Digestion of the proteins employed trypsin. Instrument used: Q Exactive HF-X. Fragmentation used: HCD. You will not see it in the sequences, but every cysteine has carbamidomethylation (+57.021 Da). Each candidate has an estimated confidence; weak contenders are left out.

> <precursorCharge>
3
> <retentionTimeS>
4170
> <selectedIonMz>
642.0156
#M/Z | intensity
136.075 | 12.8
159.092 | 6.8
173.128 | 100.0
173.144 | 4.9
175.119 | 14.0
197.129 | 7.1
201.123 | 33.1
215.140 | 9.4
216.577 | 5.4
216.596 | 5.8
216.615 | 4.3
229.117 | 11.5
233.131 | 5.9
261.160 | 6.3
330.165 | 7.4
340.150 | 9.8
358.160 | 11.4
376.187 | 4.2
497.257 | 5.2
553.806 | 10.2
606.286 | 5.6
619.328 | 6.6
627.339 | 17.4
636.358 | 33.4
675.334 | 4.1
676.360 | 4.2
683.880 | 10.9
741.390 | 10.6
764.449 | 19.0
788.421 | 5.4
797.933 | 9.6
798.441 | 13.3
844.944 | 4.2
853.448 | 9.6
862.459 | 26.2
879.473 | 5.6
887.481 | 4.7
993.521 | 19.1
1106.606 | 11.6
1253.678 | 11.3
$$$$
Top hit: TVELDIFLNDKPVQHR [near certain, 99%]
PTMs: none
Mass error: +1.8 ppm
Bond coverage: 11 of 15
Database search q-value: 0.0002
Precursor neutral mass: 1923.025 Da
Order taken from the database: T1-V2, P12-H15
Assignments:
| m/z | ion |
|---|---|
| 173.128 | a2 |
| 175.119 | y1 |
| 197.129 | internal PV |
| 201.123 | b2 |
| 229.117 | internal VE |
| 261.160 | internal IF |
| 330.165 | b3 |
| 340.150 | internal ELD-18 |
| 358.160 | internal ELD |
| 376.187 | internal DIF |
| 497.257 | y8(2+) |
| 553.806 | y9(2+) |
| 619.328 | y5-17 |
| 627.339 | y10(2+) |
| 636.358 | y5 |
| 683.880 | y11(2+) |
| 741.390 | y12(2+) |
| 764.449 | y6 |
| 797.933 | y13(2+) |
| 798.441 | y13(2+) iso1 |
| 853.448 | y14-18(2+) |
| 862.459 | y14(2+) |
| 879.473 | y7 |
| 993.521 | y8 |
| 1106.606 | y9 |
| 1253.678 | y10 |